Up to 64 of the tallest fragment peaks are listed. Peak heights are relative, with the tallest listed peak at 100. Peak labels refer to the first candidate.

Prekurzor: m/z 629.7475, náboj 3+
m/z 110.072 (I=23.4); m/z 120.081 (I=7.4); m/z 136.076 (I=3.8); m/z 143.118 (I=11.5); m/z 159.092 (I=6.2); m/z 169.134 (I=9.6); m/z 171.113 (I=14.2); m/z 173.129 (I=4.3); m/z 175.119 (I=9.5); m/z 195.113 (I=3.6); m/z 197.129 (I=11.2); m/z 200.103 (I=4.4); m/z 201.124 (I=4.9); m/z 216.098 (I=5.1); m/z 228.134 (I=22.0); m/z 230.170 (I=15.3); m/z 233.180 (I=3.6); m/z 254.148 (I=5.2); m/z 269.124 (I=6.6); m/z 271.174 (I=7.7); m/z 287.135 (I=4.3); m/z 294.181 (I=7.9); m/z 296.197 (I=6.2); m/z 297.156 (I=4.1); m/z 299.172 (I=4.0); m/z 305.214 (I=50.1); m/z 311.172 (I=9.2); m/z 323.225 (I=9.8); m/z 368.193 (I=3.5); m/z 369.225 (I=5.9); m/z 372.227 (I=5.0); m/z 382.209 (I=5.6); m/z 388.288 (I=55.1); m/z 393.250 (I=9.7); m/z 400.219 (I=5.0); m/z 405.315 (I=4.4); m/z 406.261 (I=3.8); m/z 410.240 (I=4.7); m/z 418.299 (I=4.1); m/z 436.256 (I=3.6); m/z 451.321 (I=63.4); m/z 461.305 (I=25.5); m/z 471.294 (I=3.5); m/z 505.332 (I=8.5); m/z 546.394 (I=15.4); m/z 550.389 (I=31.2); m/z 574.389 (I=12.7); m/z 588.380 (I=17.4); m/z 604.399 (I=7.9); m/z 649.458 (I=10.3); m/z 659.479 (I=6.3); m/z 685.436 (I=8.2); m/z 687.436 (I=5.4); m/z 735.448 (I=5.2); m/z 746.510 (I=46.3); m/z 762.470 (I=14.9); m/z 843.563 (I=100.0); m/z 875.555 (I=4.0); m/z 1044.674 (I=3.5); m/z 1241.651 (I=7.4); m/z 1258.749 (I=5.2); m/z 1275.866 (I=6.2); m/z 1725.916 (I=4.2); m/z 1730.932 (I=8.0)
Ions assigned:
143.118 → a2+
171.113 → b2+
200.103 → internal AGA
216.098 → internal GAS
228.134 → b3+
271.174 → a4+
287.135 → internal AGAS
294.181 → internal PPV
296.197 → internal PVV
299.172 → b4+
305.214 → whole tag
368.193 → b5-H2O+
393.250 → internal PPVV
451.321 → y1+
550.389 → y2+
649.458 → y3+
659.479 → internal LLK(tmtpro)
746.510 → y4+
843.563 → y5+
1044.674 → b8+
1275.866 → y6+
Peptide call: VAGASLLK(tmtpro)PPVVK(tmtpro)
Posterior probability: 99%
Modified residues: a TMTpro tag on K8 and a TMTpro tag on K13 | Calculated mass: 1886.2214 Da | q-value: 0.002 | Residues the ladder does not order: V1-A2, S5-L7

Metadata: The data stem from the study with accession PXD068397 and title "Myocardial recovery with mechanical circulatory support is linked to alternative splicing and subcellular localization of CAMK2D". Sampled organism(s): Homo sapiens. Digestion of the proteins employed trypsin. MS used: Q Exactive HF-X. The software merged each recognised isotope cluster into one peak at charge 1.